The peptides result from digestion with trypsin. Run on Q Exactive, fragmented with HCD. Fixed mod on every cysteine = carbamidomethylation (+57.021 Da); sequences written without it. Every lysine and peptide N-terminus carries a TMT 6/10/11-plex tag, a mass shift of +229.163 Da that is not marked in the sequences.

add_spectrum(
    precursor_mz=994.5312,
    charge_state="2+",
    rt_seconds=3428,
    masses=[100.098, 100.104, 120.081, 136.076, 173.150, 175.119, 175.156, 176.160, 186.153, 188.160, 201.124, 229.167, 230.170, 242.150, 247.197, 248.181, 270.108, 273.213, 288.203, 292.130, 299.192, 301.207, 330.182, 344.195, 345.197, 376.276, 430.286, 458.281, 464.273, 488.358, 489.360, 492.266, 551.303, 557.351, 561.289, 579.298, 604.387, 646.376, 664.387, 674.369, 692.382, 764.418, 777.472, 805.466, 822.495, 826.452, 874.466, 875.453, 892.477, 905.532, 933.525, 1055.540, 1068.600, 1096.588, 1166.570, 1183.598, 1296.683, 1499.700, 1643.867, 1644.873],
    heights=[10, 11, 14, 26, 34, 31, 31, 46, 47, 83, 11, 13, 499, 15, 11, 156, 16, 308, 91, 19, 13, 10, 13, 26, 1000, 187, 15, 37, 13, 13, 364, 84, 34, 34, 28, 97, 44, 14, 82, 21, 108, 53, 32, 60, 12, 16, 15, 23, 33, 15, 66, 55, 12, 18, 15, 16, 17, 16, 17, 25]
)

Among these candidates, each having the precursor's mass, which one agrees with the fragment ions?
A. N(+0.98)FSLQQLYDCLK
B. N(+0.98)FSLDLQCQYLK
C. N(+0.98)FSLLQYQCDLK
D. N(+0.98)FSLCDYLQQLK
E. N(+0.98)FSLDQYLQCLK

C = N(+0.98)FSLLQYQCDLK.

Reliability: 99%
Ions assigned: 120.081: imm(F), 136.076: imm(Y), 201.124: internal SL, 230.170: whole tag, 242.150: internal LQ, 292.130: internal QY, 345.197: b1, 376.276: y1, 464.273: a2, 489.360: y2, 492.266: b2, 551.303: a3, 561.289: b3-H2O, 579.298: b3, 604.387: y3, 664.387: a4, 674.369: b4-H2O, 692.382: b4, 764.418: y4, 777.472: a5, 805.466: b5, 874.466: y5-H2O, 875.453: y5-NH3, 892.477: y5, 905.532: a6, 933.525: b6, 1055.540: y6, 1068.600: a7, 1096.588: b7, 1166.570: y7-NH3, 1183.598: y7, 1296.683: y8, 1499.700: b10, 1643.867: y11, 1644.873: y11 isotope